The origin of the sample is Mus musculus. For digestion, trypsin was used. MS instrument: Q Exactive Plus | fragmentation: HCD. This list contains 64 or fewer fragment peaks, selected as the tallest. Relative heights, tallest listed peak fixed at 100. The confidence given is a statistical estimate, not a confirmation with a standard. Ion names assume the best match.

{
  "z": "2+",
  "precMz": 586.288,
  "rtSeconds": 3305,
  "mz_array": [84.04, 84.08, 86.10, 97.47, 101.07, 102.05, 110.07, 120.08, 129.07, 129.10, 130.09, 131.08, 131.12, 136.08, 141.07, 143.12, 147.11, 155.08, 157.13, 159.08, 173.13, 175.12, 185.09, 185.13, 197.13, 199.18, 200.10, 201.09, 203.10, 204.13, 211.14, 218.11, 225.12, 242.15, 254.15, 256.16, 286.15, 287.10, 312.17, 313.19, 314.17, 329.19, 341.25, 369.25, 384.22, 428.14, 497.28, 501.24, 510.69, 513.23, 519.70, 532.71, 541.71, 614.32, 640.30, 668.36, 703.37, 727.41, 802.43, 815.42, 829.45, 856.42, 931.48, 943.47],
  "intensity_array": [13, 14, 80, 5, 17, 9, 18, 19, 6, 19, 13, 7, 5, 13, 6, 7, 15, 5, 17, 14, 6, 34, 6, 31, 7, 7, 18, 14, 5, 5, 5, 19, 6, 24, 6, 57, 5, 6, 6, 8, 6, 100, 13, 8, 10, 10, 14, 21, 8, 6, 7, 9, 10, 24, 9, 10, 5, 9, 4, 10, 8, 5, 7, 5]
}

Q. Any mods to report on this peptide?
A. No.

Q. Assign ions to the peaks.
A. 329.19 y3, 86.10 L/I immonium, 175.12 y1, 614.32 y6, 501.24 y5, 159.08 b2, 428.14 b5-17, 727.41 y7, 131.08 a2, 287.10 DGN internal, 141.07 b2-18, 312.17 y3-17

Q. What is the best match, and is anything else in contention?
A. ASDGNLLGDPGR (prob. 99%)

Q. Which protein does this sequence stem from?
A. Calsenilin (Kcnip3, Q9QXT8), residues 10 to 21.

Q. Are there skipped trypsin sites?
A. Count: 0.

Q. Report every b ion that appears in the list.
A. b2.